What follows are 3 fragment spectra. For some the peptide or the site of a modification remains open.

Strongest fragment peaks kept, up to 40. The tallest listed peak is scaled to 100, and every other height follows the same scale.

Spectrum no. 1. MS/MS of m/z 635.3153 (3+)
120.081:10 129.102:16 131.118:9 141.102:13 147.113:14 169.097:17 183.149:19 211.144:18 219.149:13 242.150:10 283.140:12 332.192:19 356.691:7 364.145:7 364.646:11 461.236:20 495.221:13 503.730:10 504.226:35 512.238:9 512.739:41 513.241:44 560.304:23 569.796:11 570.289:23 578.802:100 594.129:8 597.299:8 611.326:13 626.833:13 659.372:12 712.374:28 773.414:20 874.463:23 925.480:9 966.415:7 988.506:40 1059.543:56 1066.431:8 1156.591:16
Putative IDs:
1. FVDKVC(cam)TEGGVTAEHVR	0.60
2. another sequence or form	0.40
Annotated peaks:
120.081 immonium F
219.149 a2
356.691 y6(2+)
611.326 y5
712.374 y6
925.480 y9
Another precursor seems to contribute: LPANTNVVEGQK/2 at m/z 635.34, with y1 147.113, b2 211.144, y3 332.192, y4 461.236, y5 560.304, y6 659.372, y7 773.414, y8 874.463, y9 988.506, y10 1059.543, y11 1156.591

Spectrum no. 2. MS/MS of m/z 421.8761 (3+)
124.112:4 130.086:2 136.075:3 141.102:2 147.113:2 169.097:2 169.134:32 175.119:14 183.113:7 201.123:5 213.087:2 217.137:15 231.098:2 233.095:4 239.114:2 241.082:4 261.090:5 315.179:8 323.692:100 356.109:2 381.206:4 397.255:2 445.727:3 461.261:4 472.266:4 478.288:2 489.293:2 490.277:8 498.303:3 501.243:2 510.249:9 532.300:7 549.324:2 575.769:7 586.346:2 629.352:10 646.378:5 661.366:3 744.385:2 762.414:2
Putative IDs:
1. LMEEDPAFRR	0.99
Annotated peaks:
141.102 internal PA-CO
169.097 internal PA
175.119 y1
213.087 internal DP
217.137 a2
233.095 internal ME-CO
261.090 internal ME
315.179 y5-NH3(2+)
323.692 y5(2+)
381.206 y6(2+)
445.727 y7(2+)
461.261 y3-NH3
472.266 internal PAFR
478.288 y3
501.243 y8-H2O(2+)
510.249 y8(2+)
532.300 y4-NH3
549.324 y4
575.769 y9(2+)
629.352 y5-NH3
646.378 y5
744.385 y6-NH3

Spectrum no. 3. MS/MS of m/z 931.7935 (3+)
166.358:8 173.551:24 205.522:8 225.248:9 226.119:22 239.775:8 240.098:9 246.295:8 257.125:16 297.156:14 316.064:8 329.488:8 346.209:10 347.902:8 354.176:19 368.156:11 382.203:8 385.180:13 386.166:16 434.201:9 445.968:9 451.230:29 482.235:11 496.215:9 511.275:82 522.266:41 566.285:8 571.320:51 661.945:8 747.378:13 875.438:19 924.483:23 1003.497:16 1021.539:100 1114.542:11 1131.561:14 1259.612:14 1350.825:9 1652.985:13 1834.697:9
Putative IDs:
1. APQPQPQQQQQQEQQPPQQPQQAK	0.90
Annotated peaks:
226.119 internal PQ
257.125 internal QQ
297.156 b3
346.209 y3
354.176 internal QPQ
368.156 internal QQE-H2O
385.180 internal QQQ
386.166 internal QQE
451.230 internal PQPQ
482.235 internal QPQQ
511.275 y9(2+)
522.266 b5
571.320 y5
747.378 b7
875.438 b8
924.483 y8
1003.497 b9
1021.539 y9
1131.561 b10
1259.612 b11

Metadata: Proteolysis: trypsin. The mass spectrometer was Orbitrap Fusion.